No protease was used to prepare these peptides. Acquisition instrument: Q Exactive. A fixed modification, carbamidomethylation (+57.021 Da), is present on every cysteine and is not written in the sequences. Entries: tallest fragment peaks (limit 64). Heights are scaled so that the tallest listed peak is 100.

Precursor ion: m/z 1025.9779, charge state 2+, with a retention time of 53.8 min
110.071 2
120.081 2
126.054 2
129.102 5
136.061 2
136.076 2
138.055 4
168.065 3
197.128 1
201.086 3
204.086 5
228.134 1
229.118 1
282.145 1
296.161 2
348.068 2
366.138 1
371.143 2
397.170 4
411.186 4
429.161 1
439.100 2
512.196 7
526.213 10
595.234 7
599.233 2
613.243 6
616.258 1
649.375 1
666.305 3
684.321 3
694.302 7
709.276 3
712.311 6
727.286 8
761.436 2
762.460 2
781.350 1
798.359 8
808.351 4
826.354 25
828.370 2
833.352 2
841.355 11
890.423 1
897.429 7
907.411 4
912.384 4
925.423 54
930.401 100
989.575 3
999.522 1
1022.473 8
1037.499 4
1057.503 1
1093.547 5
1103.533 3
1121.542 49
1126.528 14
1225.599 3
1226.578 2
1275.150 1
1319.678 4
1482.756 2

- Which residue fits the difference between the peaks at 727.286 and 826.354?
  Gap 99.068: valine (V), residue mass 99.068.

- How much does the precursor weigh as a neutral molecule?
  Using (m/z − 1.00728) × 2, the mass is 2049.941 Da.

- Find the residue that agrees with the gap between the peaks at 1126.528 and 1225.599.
  The peaks are 99.071 apart, matching valine (V) with residue mass 99.068.

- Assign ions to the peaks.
  197.128 -> internal VP | 201.086 -> y2-H2O | 228.134 -> internal QV | 229.118 -> internal VE | 282.145 -> b3 | 296.161 -> internal PPT | 397.170 -> b4 | 411.186 -> internal PPTD | 429.161 -> internal PTDD | 512.196 -> b5 | 526.213 -> internal PPTDD | 599.233 -> b6 | 613.243 -> internal PPTDDS | 709.276 -> b7-H2O | 727.286 -> b7 | 798.359 -> a8 | 808.351 -> b8-H2O | 826.354 -> b8 | 833.352 -> y8 | 897.429 -> a9 | 907.411 -> b9-H2O | 912.384 -> y9-H2O | 925.423 -> b9 | 930.401 -> y9 | 1022.473 -> b10 | 1093.547 -> a11 | 1103.533 -> b11-H2O | 1121.542 -> b11 | 1126.528 -> y11 | 1225.599 -> y12

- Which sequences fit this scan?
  {"PPSDDSQVVPVPPTDDSVEA": "almost certain"}